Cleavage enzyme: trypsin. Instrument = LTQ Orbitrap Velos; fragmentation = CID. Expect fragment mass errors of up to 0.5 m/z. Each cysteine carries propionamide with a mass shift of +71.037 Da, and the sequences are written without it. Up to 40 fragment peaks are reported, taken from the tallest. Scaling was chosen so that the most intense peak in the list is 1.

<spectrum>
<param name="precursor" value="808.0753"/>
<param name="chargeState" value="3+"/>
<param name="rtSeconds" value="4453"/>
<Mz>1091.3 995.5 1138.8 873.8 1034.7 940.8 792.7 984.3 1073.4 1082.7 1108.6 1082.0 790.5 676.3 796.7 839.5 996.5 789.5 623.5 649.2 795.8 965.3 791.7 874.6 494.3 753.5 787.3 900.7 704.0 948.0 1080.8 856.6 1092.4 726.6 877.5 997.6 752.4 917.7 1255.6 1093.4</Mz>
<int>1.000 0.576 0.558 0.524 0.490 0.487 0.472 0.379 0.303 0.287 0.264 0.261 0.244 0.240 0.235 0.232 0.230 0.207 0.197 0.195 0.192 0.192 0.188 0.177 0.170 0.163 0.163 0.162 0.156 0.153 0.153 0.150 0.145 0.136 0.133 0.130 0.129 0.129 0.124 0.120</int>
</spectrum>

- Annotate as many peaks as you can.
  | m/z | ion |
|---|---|
| 494.3 | y4 |
| 752.4 | y6 +EE |
| 995.5 | y8 +DQ |
| 1108.6 | y9 +L |
| 1255.6 | y10 +F |
| 792.7 | y13²⁺ +LQS |
| 856.6 | y14²⁺ +Q |
| 940.8 | y16²⁺ +PA |
| 984.3 | y17²⁺ +S |
| 1034.7 | y18²⁺ +T |
| 1091.3 | y19²⁺ +I |
| 839.5 | b8 |
| 1080.8 | b10 +LQ |
| 900.7 | b16²⁺ |
| 965.3 | b17²⁺ +E |
| 1138.8 | b20²⁺ +SM(+15.99)L |
| 1073.4 | b19-H2O²⁺ |
| 623.5 | y5 or b6-NH3 |
| 1082.0 | b19²⁺ or y19-H2O²⁺ |
| 996.5 | y8 iso1 |

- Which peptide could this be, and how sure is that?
  IQITSPAQLQSFLDQEESM(+15.99)LK, confident, 99%

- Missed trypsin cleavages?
  Zero missed sites.

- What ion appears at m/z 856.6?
  What appears at m/z 856.6 is y14²⁺, namely the last 14 residues (QLQSFLDQEESMLK), charge 2+.

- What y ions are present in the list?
  y4, y6, y8, y9, y10, y13, y14, y16, y17, y18 and y19.